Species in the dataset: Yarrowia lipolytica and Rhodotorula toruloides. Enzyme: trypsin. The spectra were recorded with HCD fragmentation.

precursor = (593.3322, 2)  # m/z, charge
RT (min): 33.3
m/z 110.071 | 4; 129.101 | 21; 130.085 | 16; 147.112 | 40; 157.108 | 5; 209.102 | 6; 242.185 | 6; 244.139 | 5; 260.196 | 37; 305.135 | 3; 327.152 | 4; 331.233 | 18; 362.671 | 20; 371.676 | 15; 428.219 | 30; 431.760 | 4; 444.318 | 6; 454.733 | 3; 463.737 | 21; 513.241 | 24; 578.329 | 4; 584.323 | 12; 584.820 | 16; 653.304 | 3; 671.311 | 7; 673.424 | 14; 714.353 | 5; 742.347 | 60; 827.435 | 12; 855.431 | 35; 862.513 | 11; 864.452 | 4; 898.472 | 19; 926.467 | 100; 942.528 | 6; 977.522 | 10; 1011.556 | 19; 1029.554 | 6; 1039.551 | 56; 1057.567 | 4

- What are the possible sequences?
  * RSPGDASALALK (confident, 99%)

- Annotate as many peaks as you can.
  129.101 → y1-H2O
130.085 → y1-NH3
147.112 → y1
242.185 → y2-H2O
244.139 → b2
260.196 → y2
327.152 → b7-H2O^2+
331.233 → y3
362.671 → b8-H2O^2+
371.676 → b8^2+
428.219 → b9^2+
444.318 → y4
454.733 → b10-H2O^2+
463.737 → b10^2+
513.241 → b5
584.323 → precursor-H2O^2+
584.820 → precursor-NH3^2+
653.304 → b7-H2O
671.311 → b7
673.424 → y7
714.353 → a8
742.347 → b8
827.435 → a9
855.431 → b9
898.472 → a10
926.467 → b10
942.528 → y10
1011.556 → a11
1029.554 → y11
1039.551 → b11

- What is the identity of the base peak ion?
  m/z 926.467 is due to b10, that is, the first 10 residues (RSPGDASALA), charge 1+.

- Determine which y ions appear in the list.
  y1, y2, y3, y4, y7, y10 and y11.

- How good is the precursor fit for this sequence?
  The m/z should be 593.3329 in theory, so the error is -1.3 ppm.